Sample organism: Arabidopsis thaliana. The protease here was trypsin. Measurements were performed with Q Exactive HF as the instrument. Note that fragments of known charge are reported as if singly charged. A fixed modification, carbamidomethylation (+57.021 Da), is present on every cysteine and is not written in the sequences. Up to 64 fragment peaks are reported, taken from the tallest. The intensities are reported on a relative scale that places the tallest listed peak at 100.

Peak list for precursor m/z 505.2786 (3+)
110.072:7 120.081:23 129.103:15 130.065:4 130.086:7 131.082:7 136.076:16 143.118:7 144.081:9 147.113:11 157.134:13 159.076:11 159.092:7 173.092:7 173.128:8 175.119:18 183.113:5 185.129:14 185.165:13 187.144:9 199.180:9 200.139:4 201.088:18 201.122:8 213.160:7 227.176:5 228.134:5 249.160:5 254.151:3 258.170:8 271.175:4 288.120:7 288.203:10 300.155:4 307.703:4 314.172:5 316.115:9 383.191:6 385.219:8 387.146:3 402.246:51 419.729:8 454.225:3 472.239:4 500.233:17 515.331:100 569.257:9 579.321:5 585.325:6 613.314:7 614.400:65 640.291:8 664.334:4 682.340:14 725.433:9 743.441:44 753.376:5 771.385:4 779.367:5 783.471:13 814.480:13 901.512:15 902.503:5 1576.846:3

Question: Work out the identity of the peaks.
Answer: 175.119 = y1 +R; 288.203 = y2 +L; 402.246 = y3 +N; 515.331 = y4 +I; 258.170 = y4^2; 614.400 = y5 +V; 307.703 = y5^2; 743.441 = y6 +E; 814.480 = y7 +A; 901.512 = y8 +S; 185.129 = b2 +LA; 314.172 = b3 +E; 500.233 = b5 +EG; 613.314 = b6 +I; 771.385 = b8 +SA; 271.175 = y2-NH3; 385.219 = y3-NH3; 725.433 = y6-H2O; 682.340 = b7-H2O; 753.376 = b8-H2O; 157.134 = a2; 472.239 = a5; 585.325 = a6; 131.082 = int. SA-CO; 159.076 = int. SA; 173.092 = int. AE-CO; 173.128 = int. IS-CO; 183.113 = int. IS-H2O; 185.165 = int. VI-CO; 200.139 = int. IN-CO; 201.088 = int. AE; 201.122 = int. IS; 213.160 = int. VI; 228.134 = int. IN; 288.120 = int. SAE; 300.155 = int. EGI; 316.115 = int. EEG

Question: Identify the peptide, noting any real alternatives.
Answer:
1. LAEEGISAEVINLR - 0.99

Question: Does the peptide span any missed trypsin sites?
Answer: No missed cleavages.